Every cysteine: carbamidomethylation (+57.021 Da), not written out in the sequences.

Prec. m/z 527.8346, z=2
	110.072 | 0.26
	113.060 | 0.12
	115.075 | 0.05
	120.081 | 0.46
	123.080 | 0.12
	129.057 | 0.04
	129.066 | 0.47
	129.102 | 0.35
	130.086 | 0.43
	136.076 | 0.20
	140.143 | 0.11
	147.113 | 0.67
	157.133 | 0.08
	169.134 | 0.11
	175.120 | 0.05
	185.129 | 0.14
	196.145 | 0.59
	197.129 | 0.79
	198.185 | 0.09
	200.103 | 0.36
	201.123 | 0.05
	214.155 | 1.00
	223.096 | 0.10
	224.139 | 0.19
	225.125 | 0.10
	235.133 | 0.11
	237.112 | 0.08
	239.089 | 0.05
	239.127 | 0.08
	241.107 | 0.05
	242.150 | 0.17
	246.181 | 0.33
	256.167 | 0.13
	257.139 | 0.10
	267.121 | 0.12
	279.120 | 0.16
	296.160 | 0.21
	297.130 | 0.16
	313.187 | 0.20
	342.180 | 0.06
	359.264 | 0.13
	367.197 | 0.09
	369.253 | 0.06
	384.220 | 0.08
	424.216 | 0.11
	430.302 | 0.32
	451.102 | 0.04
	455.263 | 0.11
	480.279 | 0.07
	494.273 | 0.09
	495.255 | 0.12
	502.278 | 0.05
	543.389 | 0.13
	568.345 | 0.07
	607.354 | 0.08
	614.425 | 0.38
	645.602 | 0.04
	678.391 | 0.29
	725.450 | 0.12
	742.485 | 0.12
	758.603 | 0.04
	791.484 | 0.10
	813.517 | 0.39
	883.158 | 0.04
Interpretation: QIAQAIALVK (confidence 0.99)
Formula: C48H87N13O13
Calculated mass: 1053.6546 Da
Precursor error: +0.0 ppm
Matched intensity: 56%
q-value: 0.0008
Precursor neutral mass: 1053.655 Da
Marked peaks:
129.102: y1-H2O
130.086: y1-NH3
147.113: y1
157.133: int. IA-CO
185.129: int. IA
200.103: int. AQ
214.155: a2
224.139: b2-H2O
225.125: b2-NH3
242.150: b2
246.181: y2
256.167: int. AIA
296.160: b3-NH3
313.187: b3
359.264: y3
369.253: int. AIAL
424.216: b4-NH3
430.302: y4
494.273: b5-H2O
495.255: b5-NH3
543.389: y5
607.354: b6-H2O
614.425: y6
678.391: b7-H2O
725.450: y7-NH3
742.485: y7
791.484: b8-H2O
813.517: y8

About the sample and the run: This sample is of Synechococcus elongatus PCC 7942 = FACHB-805 origin. Experimental condition: strain: PCC 7942; material: cells; genotype: sucrose export strain (CscB-SPS); extract: streptavidin-enriched biotinylated proteins; comparison: ManS-APEX2 bait versus parent strain without fusion. Cleavage enzyme: trypsin. Measurements were performed with Q Exactive as the instrument. Fragment peaks have been charge-reduced to 1+ wherever their charge could be determined.